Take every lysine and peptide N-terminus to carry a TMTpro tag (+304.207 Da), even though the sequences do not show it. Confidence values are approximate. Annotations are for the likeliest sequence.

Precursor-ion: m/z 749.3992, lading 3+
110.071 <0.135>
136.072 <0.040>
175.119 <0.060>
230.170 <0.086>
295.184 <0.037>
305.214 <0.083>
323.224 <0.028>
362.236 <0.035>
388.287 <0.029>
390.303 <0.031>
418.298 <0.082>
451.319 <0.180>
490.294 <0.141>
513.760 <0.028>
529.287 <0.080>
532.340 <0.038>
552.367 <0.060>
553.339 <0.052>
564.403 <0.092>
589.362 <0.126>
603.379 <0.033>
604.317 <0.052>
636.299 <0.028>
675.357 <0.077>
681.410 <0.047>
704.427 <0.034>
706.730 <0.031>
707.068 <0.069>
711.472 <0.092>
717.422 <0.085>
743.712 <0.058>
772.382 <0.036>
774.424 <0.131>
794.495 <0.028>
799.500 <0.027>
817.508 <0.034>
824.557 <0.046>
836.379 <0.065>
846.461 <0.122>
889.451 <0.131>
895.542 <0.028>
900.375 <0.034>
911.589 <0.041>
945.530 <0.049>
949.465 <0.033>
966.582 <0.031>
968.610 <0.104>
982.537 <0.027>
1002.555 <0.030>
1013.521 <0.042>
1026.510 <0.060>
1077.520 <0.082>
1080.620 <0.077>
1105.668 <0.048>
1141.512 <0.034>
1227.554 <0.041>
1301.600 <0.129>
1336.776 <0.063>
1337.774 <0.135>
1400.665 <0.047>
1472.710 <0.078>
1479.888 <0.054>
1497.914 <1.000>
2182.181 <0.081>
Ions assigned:
451.319: y1
564.403: y2
711.472: y3
824.557: y4
911.589: y5
968.610: y6
1105.668: y7
553.339: y7^2
362.236: b1
900.375: b5
1141.512: b7
836.379: b5-CH4SO
949.465: b6-CH4SO
1077.520: b7-CH4SO
110.071: imm. H
305.214: whole tag
Possible identities: {"GEM[+15.9949]M[+15.9949]DLQHGSLFLK": 0.99}
PTMs: oxidation on M3 and oxidation on M4; Calculated mass: 2245.1732 Da; Precursor mass error: +1.1 ppm; Matched intensity: 23%; Bonds covered: 9 of 13; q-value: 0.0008; From protein: L-lactate dehydrogenase A chain (Ldha, P06151); Precursor neutral mass: 2245.176 Da; Order not fixed by the main ion series: E2-D5, L6-Q7

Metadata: organism=Mus musculus. The sample: strain: C57BL/6J; genotype: wild type; mixed in run: ages 6, 15, 24 and 30 months. The proteins underwent trypsin digestion. Data were collected on Orbitrap Fusion Lumos.